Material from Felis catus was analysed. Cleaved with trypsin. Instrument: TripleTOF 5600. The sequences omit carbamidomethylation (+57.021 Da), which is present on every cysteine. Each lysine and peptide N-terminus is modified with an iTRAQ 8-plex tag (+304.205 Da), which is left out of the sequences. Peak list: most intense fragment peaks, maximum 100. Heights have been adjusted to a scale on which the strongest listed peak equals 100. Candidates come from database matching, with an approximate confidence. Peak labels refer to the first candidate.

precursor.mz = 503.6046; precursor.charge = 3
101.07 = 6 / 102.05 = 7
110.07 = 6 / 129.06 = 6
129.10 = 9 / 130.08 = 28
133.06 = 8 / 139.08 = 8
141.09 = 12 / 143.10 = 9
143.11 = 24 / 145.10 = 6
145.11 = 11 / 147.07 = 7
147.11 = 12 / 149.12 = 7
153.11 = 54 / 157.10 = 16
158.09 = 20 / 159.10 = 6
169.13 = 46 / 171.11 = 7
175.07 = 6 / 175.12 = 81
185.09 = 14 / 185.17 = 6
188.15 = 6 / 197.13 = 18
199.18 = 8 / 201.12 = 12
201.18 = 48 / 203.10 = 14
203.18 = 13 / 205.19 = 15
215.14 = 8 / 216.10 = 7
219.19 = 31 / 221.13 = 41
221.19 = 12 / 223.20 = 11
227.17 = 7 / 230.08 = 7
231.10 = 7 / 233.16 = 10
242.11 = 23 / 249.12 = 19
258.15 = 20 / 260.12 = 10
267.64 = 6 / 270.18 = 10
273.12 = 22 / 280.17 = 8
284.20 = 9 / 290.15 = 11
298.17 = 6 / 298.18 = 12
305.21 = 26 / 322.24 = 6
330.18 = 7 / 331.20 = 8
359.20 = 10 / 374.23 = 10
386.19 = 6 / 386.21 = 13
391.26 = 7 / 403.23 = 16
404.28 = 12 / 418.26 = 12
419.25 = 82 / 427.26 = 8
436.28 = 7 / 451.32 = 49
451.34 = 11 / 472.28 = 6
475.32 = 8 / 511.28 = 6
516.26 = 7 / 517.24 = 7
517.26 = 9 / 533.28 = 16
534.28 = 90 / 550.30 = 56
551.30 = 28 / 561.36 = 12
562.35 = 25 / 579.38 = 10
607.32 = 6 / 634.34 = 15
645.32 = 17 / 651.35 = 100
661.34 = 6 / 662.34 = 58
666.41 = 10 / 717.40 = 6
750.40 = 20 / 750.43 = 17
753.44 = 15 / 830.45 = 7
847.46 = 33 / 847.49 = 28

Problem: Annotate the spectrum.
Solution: 175.12 = y1 +R, 290.15 = y2 +D, 403.23 = y3 +L, 550.30 = y4 +F, 651.35 = y5 +T, 750.43 = y6 +V, 847.46 = y7 +P, 419.25 = b1 +N, 534.28 = b2 +D, 662.34 = b3 +Q, 158.09 = y1-NH3, 273.12 = y2-NH3, 386.21 = y3-NH3, 533.28 = y4-NH3, 830.45 = y7-NH3, 516.26 = b2-H2O, 517.26 = b2-NH3, 645.32 = b3-NH3, 391.26 = a1, 634.34 = a3, 280.17 = int PVT-H2O, 298.18 = int PVT, 101.07 = Imm-Q

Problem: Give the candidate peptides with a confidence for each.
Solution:
  NDQPVTFLDR, 99%

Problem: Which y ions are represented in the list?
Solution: y1, y2, y3, y4, y5, y6 and y7.

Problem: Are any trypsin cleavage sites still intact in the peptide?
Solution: Zero missed sites.